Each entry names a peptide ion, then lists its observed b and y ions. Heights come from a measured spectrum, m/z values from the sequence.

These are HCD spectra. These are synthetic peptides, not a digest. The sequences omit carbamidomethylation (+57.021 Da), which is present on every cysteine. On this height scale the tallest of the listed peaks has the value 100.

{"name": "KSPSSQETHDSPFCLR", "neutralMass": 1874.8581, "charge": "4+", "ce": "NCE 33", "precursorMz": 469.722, "mz_array": [157.097,175.119,216.134,224.620,244.129,288.203,308.158,313.187,346.681,400.219,448.234,491.733,516.240,549.247,566.764,592.763,595.302,615.310,631.285,641.289,692.355,714.823,779.387,845.400,894.414,1031.473], "intensity_array": [4,49,9,4,1,32,1,4,4,7,100,2,9,20,5,45,20,17,5,2,9,1,8,1,6,1], "annotation": ["b3²⁺","y1","b2","y3²⁺","b5²⁺","y2","b6²⁺","b3","y5²⁺","b4","y3","b9²⁺","y8²⁺","b10²⁺","y9²⁺","b11²⁺","y4","b6","y10²⁺","b12²⁺","y5","b13²⁺","y6","b8","y7","y8"]}

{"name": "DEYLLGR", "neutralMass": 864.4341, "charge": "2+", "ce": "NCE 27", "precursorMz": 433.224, "mz_array": [175.119,229.658,232.140,245.077,311.190,345.224,408.140,458.309,521.224,621.372,750.414], "intensity_array": [5,1,21,48,4,51,15,61,2,100,1], "annotation": ["y1","y4²⁺","y2","b2","y5²⁺","y3","b3","y4","b4","y5","y6"]}

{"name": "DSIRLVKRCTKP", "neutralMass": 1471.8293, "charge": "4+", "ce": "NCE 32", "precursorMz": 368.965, "mz_array": [116.071,203.066,236.629,244.166,296.841,331.176,334.536,342.706,386.569,395.224,424.264,444.758,453.275,472.251,501.300,564.819,585.336,615.343,789.440], "intensity_array": [100,5,2,2,1,1,1,4,12,22,18,4,19,5,3,1,5,1,1], "annotation": ["y1","b2","b4²⁺","y2","y7³⁺","y5²⁺","y8³⁺","b6²⁺","y9³⁺","y6²⁺","y10³⁺","y7²⁺","y11³⁺","b4","y8²⁺","b9²⁺","b5","b10²⁺","y6"]}

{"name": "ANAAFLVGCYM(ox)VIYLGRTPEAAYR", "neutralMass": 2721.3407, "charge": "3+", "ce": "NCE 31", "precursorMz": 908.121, "mz_array": [175.119,186.087,257.124,328.162,475.230,480.257,510.765,588.314,648.838,687.382,706.352,754.915,828.432,909.964,958.482,963.501,989.979,1018.490,1068.024,1124.566,1198.100,1233.619], "intensity_array": [10,34,60,20,16,10,3,16,7,4,3,5,7,7,15,4,11,100,70,37,25,13], "annotation": ["y1","b2","b3","b4","b5","y4","y9²⁺","b6","y11²⁺","b7","y6","y13²⁺","y14²⁺","y15²⁺","b17²⁺","y8","y16²⁺","y17²⁺","y18²⁺","y19²⁺","y20²⁺","y21²⁺"]}

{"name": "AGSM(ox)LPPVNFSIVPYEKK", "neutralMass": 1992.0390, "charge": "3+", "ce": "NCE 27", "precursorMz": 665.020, "mz_array": [129.066,147.113,216.098,275.208,284.160,332.687,363.133,382.221,404.250,438.763,476.217,482.279,555.813,567.314,573.270,612.835,662.369,664.366,670.323,710.895,759.422,763.435,769.391,815.964,876.519,883.434,889.482,932.997,961.508,963.551,1030.503,1110.619,1117.535,1224.662,1230.619,1323.731,1329.687,1420.783,1517.836], "intensity_array": [1,1,2,3,1,1,5,1,1,1,10,1,1,1,3,2,1,28,1,4,100,9,4,13,5,4,2,1,1,7,1,3,1,2,1,1,1,1,1], "annotation": ["b2","y1","b3","y2","y4²⁺","y5²⁺","b4","y6²⁺","y3","y7²⁺","b5","y8²⁺","y9²⁺","y4","b6","y10²⁺","y11²⁺","y5","b7","y12²⁺","y13²⁺","y6","b8","y14²⁺","y7","b9","y15²⁺","y16²⁺","y17²⁺","y8","b10","y9","b11","y10","b12","y11","b13","y12","y13"]}

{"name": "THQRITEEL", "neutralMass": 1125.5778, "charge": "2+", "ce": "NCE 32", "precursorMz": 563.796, "mz_array": [132.102,239.114,261.145,262.140,318.682,367.172,369.206,390.187,433.728,498.249,513.272,523.274,636.358,737.405,760.420,866.448,888.479,995.490,1025.537], "intensity_array": [21,74,4,5,7,5,13,2,37,50,51,14,10,9,18,32,100,24,3], "annotation": ["y1","b2","y2","b4²⁺","b5²⁺","b3","b6²⁺","y3","b7²⁺","b8²⁺","y8²⁺","b4","b5","b6","y6","b7","y7","b8","y8"]}

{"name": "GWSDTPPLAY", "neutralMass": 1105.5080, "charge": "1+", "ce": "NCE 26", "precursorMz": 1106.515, "mz_array": [244.108,331.140,463.255,547.215,560.308,644.267,661.356,741.320,776.383,854.404,863.415,925.441], "intensity_array": [1,1,2,3,100,3,5,1,1,9,2,17], "annotation": ["b2","b3","y4","b5","y5","b6","y6","b7","y7","b8","y8","b9"]}

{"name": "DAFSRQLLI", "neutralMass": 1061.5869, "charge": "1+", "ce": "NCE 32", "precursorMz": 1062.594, "mz_array": [187.071,245.186,334.140,421.172,486.329,577.273,642.430,705.331,729.462,818.416,876.530,931.500,947.567], "intensity_array": [1,1,7,4,1,27,3,5,3,6,2,17,100], "annotation": ["b2","y2","b3","b4","y4","b5","y5","b6","y6","b7","y7","b8","y8"]}